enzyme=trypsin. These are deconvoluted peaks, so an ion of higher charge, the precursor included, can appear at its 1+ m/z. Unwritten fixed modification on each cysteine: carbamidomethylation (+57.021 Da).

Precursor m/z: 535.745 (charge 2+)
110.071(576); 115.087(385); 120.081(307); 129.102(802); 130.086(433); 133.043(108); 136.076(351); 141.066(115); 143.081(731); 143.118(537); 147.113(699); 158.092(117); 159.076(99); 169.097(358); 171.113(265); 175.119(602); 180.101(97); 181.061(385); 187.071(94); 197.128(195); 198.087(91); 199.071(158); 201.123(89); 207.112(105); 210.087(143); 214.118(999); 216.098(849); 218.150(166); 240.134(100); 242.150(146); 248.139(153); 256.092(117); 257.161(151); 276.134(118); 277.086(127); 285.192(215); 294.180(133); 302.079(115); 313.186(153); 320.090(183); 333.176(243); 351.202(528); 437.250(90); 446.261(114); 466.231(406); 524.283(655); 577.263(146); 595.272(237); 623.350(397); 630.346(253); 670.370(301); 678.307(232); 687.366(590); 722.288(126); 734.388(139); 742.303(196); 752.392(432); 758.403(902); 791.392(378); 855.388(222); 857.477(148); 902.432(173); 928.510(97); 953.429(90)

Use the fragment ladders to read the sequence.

Precursor: m/z 535.745; charge: 2+; neutral mass: 1069.475 Da.

The y ions, taken from the C-terminus, build up from water plus a proton (19.018):
y1 147.113: +128.095 = K
y2 294.180: +147.067 = F
y3 351.202: +57.022 = G
y4 466.231: +115.029 = a gap consistent with D
y5 595.272: +129.041 = E
y6 742.303: +147.031 = M(+15.99)
y7 855.388: +113.085 = L/I
Delta (MH+ - last y): 215.09 = a mass that would fit N + T, or Q + S

Together the steps give [gap 215.09]LM(+15.99)E[gap 115.029]GFK, with each open stretch written as its mass. Mass does not tell L from I, so L stands for either.

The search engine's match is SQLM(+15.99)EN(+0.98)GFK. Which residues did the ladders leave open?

SQ accounts for the 215.09 gap (calc. 215.091).
N(+0.98) accounts for the 115.029 gap (calc. 115.027).
Its calculated mass is 1069.475 Da, and the precursor gives 1069.475.

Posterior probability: 0.99
Labelled peaks: 120.081 (F immonium) | 129.102 (y1-H2O) | 130.086 (y1-NH3) | 147.113 (y1) | 198.087 (b2-H2O) | 199.071 (b2-NH3) | 216.098 (b2) | 294.180 (y2) | 351.202 (y3) | 466.231 (y4) | 577.263 (y5-H2O) | 595.272 (y5) | 678.307 (y6-CH4SO) | 742.303 (y6) | 791.392 (y7-CH4SO) | 855.388 (y7)